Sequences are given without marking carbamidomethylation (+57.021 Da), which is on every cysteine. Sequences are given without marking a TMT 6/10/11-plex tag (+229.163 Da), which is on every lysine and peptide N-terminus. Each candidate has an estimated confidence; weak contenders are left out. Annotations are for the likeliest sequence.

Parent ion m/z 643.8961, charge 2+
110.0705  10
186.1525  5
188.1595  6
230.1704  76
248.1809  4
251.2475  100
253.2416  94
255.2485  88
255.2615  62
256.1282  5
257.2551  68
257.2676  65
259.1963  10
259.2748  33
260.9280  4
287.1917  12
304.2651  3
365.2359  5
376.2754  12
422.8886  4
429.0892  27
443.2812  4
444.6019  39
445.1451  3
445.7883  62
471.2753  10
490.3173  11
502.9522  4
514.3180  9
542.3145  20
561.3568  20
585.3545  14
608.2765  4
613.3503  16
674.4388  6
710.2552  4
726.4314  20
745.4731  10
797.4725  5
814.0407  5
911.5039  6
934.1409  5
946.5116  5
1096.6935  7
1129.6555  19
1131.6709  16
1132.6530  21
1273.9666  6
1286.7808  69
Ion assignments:
376.2754	y1 +K
490.3173	y2 +N
561.3568	y3 +A
674.4388	y4 +L
745.4731	y5 +A
287.1917	b1 +G
471.2753	b3 +PS
542.3145	b4 +A
613.3503	b5 +A
726.4314	b6 +L
797.4725	b7 +A
911.5039	b8 +N
259.1963	a1
443.2812	a3
514.3180	a4
585.3545	a5
1286.7808	p
230.1704	tag ion
Likeliest peptide: GPSAALANK
Confidence: 90%
Monoisotopic mass: 1285.7760 Da; Precursor mass error: +1.3 ppm; Matched intensity: 30%; Bonds covered: 7 of 8; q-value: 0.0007

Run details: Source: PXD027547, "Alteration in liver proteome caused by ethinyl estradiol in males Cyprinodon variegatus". Species of origin: Cyprinodon variegatus. Sample details: run type: fraction series; material: liver; sex: male; TMT mix: 5 ethinyl estradiol 100 ng/L pools and 5 solvent control (DMSO) pools; time: 7 days exposure. Cleavage enzyme: trypsin. These spectra were measured on LTQ Orbitrap Elite.